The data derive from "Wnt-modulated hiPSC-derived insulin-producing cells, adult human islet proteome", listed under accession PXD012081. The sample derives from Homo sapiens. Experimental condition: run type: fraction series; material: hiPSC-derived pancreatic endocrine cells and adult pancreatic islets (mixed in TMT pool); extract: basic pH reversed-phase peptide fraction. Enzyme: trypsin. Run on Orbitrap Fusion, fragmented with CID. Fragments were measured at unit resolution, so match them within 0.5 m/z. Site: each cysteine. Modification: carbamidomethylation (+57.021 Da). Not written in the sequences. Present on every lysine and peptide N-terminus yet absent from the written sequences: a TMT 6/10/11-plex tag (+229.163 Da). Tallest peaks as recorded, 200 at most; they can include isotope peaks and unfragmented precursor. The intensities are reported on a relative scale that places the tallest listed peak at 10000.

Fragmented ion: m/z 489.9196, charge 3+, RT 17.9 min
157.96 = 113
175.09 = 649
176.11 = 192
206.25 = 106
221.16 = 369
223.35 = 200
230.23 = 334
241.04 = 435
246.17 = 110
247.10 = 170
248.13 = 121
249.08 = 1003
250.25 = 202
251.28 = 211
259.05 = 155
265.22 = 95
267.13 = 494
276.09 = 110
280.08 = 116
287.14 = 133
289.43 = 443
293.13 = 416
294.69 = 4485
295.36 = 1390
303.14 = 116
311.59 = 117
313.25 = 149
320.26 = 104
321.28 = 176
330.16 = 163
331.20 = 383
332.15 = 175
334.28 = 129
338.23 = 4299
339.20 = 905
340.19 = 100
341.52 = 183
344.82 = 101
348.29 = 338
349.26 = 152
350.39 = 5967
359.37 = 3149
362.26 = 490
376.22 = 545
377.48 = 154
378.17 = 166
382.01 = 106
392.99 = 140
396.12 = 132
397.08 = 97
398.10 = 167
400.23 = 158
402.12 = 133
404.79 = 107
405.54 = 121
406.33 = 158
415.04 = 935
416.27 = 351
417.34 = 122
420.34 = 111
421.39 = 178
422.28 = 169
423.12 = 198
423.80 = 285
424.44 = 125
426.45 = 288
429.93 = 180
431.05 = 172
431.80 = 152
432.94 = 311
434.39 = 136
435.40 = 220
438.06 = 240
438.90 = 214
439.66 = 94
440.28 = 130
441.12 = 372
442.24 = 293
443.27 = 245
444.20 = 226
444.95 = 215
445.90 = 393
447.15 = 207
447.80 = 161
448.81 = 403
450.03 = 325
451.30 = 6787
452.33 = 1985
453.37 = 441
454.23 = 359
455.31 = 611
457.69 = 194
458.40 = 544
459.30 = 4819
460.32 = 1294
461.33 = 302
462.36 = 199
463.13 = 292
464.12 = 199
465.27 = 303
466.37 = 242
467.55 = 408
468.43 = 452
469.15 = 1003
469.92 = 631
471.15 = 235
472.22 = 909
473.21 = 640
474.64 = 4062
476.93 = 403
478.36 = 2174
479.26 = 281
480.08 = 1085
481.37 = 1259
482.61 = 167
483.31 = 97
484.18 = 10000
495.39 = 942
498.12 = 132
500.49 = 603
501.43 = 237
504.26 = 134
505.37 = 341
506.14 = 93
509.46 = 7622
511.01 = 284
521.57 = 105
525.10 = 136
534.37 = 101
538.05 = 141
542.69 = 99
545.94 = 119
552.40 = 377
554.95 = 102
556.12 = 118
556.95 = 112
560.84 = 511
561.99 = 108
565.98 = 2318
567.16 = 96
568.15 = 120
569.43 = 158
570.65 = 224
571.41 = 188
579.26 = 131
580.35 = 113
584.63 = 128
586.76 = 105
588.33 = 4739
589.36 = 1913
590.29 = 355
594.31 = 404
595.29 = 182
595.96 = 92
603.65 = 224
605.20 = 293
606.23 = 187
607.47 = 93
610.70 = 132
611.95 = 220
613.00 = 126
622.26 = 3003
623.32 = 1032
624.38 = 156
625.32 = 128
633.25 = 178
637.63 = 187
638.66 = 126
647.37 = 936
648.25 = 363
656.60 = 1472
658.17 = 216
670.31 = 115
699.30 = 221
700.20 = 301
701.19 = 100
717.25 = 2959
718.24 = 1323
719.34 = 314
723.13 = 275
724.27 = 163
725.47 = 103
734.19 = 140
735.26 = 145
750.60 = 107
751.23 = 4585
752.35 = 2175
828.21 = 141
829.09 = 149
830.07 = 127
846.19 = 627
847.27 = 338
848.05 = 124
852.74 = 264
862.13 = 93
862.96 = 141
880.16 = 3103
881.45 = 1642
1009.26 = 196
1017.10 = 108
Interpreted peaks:
- 175.09: y1
- 338.23: y2
- 451.30: y3
- 588.33: y4
- 294.69: y4++
- 717.25: y5
- 359.37: y5++
- 331.20: b1
- 459.30: b2
- 622.26: b3
- 751.23: b4
- 880.16: b5
- 509.46: b6++
- 565.98: b7++
- 647.37: b8++
- 594.31: a3
- 484.18: precursor-H2O+++
- 452.33: y3 isotope
- 460.32: b2 isotope
- 589.36: y4 isotope
- 623.32: b3 isotope
- 718.24: y5 isotope
- 752.35: b4 isotope
Putative peptide: TQYEEHIYR
Probability: 99%
Molecular formula: C63[13C]4H99N16[15N]O20
Monoisotopic mass: 1466.7357 Da
Mass error: +0.9 ppm
Source protein: Paired amphipathic helix protein Sin3a (SIN3A, Q96ST3)
Species: Homo sapiens
Measured neutral mass: 1466.737 Da
Stretches of unproven order: none